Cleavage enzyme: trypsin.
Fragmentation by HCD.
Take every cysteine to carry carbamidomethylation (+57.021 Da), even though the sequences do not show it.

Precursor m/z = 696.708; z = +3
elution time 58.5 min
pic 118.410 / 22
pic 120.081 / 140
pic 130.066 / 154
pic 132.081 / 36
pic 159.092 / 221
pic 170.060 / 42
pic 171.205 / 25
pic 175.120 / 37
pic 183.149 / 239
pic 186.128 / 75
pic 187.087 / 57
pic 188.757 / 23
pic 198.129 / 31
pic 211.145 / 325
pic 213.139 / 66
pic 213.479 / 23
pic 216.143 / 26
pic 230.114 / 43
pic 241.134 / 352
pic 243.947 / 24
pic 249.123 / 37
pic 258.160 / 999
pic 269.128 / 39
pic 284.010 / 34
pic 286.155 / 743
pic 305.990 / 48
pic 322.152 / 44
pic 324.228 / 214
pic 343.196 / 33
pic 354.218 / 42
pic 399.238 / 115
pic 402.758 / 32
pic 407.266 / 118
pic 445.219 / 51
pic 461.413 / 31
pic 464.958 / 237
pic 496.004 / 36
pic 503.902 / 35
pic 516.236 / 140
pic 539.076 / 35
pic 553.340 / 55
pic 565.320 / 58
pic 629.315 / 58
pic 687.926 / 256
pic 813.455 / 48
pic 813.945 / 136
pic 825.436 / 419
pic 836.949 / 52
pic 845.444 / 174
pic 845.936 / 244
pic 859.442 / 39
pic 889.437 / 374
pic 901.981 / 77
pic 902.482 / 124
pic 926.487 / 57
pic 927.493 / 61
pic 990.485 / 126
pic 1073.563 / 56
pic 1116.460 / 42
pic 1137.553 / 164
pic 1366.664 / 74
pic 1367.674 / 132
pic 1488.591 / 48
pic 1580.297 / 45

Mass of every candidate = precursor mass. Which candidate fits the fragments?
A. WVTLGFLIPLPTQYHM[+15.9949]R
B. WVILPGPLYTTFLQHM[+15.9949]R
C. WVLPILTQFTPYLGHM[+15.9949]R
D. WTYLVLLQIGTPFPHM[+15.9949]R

The answer is C.

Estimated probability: 99%
Peak labels:
120.081 → imm. F
159.092 → imm. W
175.120 → y1
183.149 → int LP-CO
211.145 → int LP
230.114 → y3^2
249.123 → int FT
258.160 → a2
286.155 → b2
322.152 → y2
324.228 → int LPI
343.196 → int LTQ
399.238 → b3
445.219 → y7^2
516.236 → y4
565.320 → y5-CH4SO
629.315 → y5
825.436 → y7-CH4SO
845.444 → y14^2
889.437 → y7
901.981 → y15^2
902.482 → y15^2 13C
926.487 → y8-CH4SO
927.493 → y8-CH4SO 13C
990.485 → y8
1137.553 → y9
1366.664 → y11